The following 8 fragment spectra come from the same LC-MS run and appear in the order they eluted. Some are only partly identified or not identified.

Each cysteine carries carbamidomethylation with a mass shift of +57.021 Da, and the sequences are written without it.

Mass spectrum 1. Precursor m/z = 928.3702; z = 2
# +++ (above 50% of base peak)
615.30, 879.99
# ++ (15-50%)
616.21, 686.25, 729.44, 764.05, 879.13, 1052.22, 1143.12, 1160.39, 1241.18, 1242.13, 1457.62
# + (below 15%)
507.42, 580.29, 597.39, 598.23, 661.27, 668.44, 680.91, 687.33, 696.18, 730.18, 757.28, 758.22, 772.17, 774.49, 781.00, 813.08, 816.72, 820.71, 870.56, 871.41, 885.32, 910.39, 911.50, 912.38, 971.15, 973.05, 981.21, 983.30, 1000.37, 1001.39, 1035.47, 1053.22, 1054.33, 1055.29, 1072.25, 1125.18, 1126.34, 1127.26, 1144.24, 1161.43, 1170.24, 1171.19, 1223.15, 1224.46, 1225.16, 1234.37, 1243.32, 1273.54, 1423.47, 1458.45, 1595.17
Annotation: 615.30: y5+, 686.25: y6+, 757.28: y7+, 885.32: y8+, 1000.37: y9+, 1160.39: y10+, 1273.54: y11+, 680.91: y12++, 1457.62: y13+, 729.44: y13++, 696.18: b6+, 971.15: b8+, 1170.24: b10+, 1241.18: b11+, 983.30: y9-NH3+, 764.05: y14-H3PO4++, 758.22: b7-H3PO4+, 1072.25: b10-H3PO4+, 1224.46: b11-NH3+, 616.21: y5+ M+1, 687.33: y6+ M+1, 1161.43: y10+ M+1, 1171.19: b10+ M+1, 1242.13: b11+ M+1, 1458.45: y13+ M+1
Match: ACS[+79.9663]PSLCDQAAPQENK, probability 0.99
Modified residues: phosphorylation on S3; Error: -1.0 ppm; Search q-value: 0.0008; From protein: A kinase anchor protein 11 (Akap11, E9Q777)

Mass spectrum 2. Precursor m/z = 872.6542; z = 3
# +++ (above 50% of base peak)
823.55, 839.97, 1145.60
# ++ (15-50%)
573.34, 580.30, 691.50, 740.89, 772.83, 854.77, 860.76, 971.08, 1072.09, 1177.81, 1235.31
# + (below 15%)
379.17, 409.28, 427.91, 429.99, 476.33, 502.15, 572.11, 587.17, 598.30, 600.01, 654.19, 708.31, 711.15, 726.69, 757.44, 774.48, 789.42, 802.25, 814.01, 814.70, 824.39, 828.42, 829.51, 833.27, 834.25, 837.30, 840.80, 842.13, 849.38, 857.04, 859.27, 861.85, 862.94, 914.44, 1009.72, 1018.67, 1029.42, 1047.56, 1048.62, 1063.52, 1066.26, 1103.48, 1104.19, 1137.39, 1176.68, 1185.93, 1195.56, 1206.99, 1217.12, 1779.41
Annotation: 409.28: y3+, 580.30: y5+, 708.31: y6+, 837.30: y7+, 1066.26: y9+, 1195.56: y10+, 691.50: y12++, 772.83: y13++, 823.55: y14++, 842.13: b7+, 971.08: b8+, 1235.31: b10+, 711.15: b12++, 833.27: b14++, 1779.41: b15+, 1018.67: b17++, 1047.56: b18++, 1104.19: b19++, 1177.81: b20++, 1063.52: y18-H2O++, 1145.60: y20-H3PO4++, 1137.39: b10-H3PO4+, 726.69: b13-H3PO4++, 1009.72: b17-H2O++, 1072.09: b9+ or y18++, 839.97: precursor-H3PO4+++
Match: VEEDS[+79.9663]DSETYGEENDEQGNFSR, probability 0.80; VEEDSDS[+79.9663]ETYGEENDEQGNFSR, probability 0.15
The fragments leave the site open.
From protein: Cell death regulator Aven (Aven, Q9D9K3)

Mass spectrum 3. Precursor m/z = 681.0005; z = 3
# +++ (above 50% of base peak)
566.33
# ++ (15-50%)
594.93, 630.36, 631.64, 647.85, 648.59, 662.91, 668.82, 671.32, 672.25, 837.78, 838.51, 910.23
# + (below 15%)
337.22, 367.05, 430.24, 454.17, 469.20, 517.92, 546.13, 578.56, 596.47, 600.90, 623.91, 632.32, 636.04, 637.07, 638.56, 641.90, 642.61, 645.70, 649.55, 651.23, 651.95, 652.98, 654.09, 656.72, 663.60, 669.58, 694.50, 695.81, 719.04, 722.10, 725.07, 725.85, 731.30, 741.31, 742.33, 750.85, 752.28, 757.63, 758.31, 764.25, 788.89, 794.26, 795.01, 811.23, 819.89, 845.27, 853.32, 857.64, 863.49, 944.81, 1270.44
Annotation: 566.33: y10++, 594.93: y11++, 630.36: y12++, 750.85: y14++, 794.26: y15++, 837.78: y16++, 367.05: b4+, 454.17: b5+, 654.09: b7+, 853.32: b9+, 910.23: b10+, 788.89: y16-H3PO4++, 845.27: y17-H3PO4++, 764.25: b8-H2O+, 1270.44: b14-H3PO4+, 636.04: b14-H3PO4++ or b7-H2O+, 648.59: precursor-H3PO4+++
Match: [-17.0265]-QAALSSLQAGPPPS[+79.9663]PSTGRR, probability 0.90; [-17.0265]-QAALSSLQAGPPPSPS[+79.9663]TGRR, probability 0.05
The fragments leave the site open.
Modified residues: cyclisation to pyroglutamate on the N-terminus and phosphorylation on S14; Error: +0.3 ppm; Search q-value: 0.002

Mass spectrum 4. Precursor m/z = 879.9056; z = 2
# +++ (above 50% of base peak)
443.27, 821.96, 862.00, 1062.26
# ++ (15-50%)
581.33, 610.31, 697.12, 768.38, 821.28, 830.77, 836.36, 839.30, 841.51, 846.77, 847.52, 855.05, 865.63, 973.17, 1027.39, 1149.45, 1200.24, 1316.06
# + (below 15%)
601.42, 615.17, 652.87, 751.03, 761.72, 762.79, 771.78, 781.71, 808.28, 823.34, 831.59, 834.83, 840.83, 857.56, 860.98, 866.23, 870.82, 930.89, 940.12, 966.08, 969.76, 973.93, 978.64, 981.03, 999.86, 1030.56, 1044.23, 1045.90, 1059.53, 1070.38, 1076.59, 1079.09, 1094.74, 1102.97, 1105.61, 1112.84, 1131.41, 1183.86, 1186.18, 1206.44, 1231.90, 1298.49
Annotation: 443.27: y4+, 610.31: y5+, 697.12: y6+, 768.38: y7+, 839.30: y8+, 1027.39: y10+, 1062.26: b11+, 1149.45: b12+, 821.28: y8-H2O+, 615.17: b6-H2O+, 1131.41: b12-H2O+, 1298.49: b13-H2O+, 830.77: precursor-H3PO4++, 870.82: precursor-H2O++
Match: DVFLSAVSTAASS[+79.9663]PGNR, probability 0.99
Modified residues: phosphorylation on S13; Error: -1.1 ppm; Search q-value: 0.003; From protein: Tudor domain-containing protein 7 (Tdrd7, Q8K1H1)

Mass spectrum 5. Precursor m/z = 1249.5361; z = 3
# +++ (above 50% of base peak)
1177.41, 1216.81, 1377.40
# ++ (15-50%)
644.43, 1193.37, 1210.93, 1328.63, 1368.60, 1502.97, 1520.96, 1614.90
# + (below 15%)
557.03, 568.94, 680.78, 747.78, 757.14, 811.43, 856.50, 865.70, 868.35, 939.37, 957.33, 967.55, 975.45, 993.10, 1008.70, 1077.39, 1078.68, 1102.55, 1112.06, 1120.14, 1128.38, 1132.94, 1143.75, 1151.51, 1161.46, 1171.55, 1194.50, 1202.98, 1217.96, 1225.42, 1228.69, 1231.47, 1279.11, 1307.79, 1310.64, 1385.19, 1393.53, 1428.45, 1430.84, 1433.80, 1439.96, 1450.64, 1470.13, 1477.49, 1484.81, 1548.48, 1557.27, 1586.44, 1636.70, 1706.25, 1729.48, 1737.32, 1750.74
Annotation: 644.43: y6+, 811.43: y7+, 868.35: y8+, 967.55: y9+, 1193.37: y11+, 680.78: y12++, 865.70: y16++, 1177.41: y22++, 1377.40: y26++, 1477.49: y28++, 1520.96: y29++, 1393.53: b14+, 1450.64: b15+, 1128.38: y22-H3PO4++, 1368.60: y26-H2O++, 1385.19: y27-H3PO4++, 1706.25: y33-H2O++, 975.45: b10-H2O+, 1228.69: b25-H3PO4++, 1502.97: b30-H3PO4++, 1328.63: y26-H3PO4++ or y25++, 1216.81: precursor-H3PO4+++, 1194.50: y11+ M+1
Match: ESTSLGMSSLPTSDGFDHPAPSGQS[+79.9663]PEVGS[+79.9663]PTSLAR, probability 0.85; ESTSLGMSSLPTSDGFDHPAPS[+79.9663]GQSPEVGS[+79.9663]PTSLAR, probability 0.10
The fragments leave the site open.
Modified residues: phosphorylation on S25 and phosphorylation on S30; Error: +0.2 ppm; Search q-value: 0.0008; From protein: DNA-damage inducible protein 2 (Ddi2, A0ABA7IXF2)

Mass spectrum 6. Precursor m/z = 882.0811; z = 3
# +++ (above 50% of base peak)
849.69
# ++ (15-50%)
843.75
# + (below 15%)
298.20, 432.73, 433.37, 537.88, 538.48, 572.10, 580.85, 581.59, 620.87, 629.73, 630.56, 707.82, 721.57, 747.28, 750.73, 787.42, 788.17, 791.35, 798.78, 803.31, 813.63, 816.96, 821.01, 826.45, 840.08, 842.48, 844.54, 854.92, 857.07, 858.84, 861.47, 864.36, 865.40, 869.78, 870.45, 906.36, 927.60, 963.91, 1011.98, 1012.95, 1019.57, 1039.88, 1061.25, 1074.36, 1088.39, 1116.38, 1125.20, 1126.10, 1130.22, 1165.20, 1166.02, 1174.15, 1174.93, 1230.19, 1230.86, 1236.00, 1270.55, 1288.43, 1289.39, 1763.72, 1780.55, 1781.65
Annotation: 864.36: y7+, 432.73: y7++, 1074.36: y9+, 629.73: y11++, 869.78: y15++, 1061.25: y19++, 1174.15: y21++, 1116.38: y20-H2O++, 1288.43: b13-H3PO4+, 1125.20: y21-H3PO4++ or y20++, 849.69: precursor-H3PO4+++, 865.40: y7+ M+1
Match: APEPEPGLDLSLS[+79.9663]PSPLPES[+79.9663]PKAR, probability 0.60; APEPEPGLDLS[+79.9663]LSPSPLPES[+79.9663]PKAR, probability 0.35
The fragments leave the site open.
From protein: Protein phosphatase 1 regulatory subunit 35 (Ppp1r35, Q9D8C8)

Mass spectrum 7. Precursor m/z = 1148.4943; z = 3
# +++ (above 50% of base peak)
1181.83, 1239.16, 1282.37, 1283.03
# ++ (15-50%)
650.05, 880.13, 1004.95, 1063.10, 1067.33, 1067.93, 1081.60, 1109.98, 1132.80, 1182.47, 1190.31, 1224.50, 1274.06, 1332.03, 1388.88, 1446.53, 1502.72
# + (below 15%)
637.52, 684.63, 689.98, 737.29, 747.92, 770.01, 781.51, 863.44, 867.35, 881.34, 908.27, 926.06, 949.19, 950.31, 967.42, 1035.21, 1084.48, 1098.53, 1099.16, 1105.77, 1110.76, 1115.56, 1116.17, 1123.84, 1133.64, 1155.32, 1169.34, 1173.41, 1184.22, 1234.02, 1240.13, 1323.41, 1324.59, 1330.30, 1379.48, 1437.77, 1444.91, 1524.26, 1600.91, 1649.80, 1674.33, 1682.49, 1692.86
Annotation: 1155.32: y9+, 747.92: y12++, 926.06: y15++, 1004.95: y17++, 1181.83: y20++, 1239.16: y21++, 1282.37: y22++, 1332.03: y23++, 1388.88: y24++, 1446.53: y25++, 1502.72: y26++, 1105.77: y29+++, 781.51: b7+, 967.42: b9+, 1081.60: b10+, 1692.86: b16+, 1524.26: b27++, 1224.50: y10-H3PO4+, 1084.48: y19-H3PO4++, 1190.31: y21-H3PO4++, 1379.48: y24-H2O++, 863.44: b8-NH3+
Match: ENPVLDIVSNPEQSAVEQGDS[+79.9663]NSS[+79.9663]FNEHLK, probability 0.30; ENPVLDIVSNPEQSAVEQGDS[+79.9663]NS[+79.9663]SFNEHLK, probability 0.30; ENPVLDIVSNPEQSAVEQGDSNS[+79.9663]S[+79.9663]FNEHLK, probability 0.25
The fragments leave the site open.

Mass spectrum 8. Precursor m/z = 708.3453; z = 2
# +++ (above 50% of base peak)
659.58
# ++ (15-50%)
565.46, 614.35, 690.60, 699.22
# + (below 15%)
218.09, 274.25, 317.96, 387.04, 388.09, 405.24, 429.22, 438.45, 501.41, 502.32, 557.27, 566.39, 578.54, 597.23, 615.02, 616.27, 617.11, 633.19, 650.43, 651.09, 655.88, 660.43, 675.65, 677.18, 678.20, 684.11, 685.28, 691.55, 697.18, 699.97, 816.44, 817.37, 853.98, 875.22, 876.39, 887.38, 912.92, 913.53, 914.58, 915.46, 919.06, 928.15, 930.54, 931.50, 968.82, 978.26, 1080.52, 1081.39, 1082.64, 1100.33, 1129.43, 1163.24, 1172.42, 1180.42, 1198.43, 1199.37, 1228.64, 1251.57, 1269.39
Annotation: 388.09: y4+, 501.41: y5+, 913.53: y9+, 1080.52: y10+, 614.35: y11++, 1198.43: b11+, 1269.39: b12+, 565.46: y11-H3PO4++, 405.24: b4-H3PO4+, 817.37: b8-H3PO4+, 930.54: b9-H3PO4+, 1100.33: b11-H3PO4+, 1180.42: b11-H2O+, 887.38: a8+, 659.58: precursor-H3PO4++, 699.22: precursor-H2O++, 914.58: y9+ M+1, 1081.39: y10+ M+1, 1199.37: b11+ M+1
Match: STFS[+79.9663]PISDLGLAK, probability 0.98
Modified residues: phosphorylation on S4; Error: +1.1 ppm; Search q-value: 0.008

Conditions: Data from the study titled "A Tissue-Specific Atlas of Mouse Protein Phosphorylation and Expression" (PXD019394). The origin of the sample is Mus musculus. Part of a tissue atlas of mouse protein expression and phosphorylation across nine tissues. These runs hold brain protein expression profiled by GeLC-MS, with 12 gel slices, and testis phosphoproteome profiled by SCX fractionation and IMAC enrichment, with 12 fractions each injected twice. The sample: run type: fraction series; material: testis; extract: phosphopeptides, SCX-IMAC enrichment; fraction: 4. The enzyme used for digestion was trypsin. Fragmentation: CID; instrument: LTQ Orbitrap. Fragment masses are of low resolution, good to about 0.5 m/z.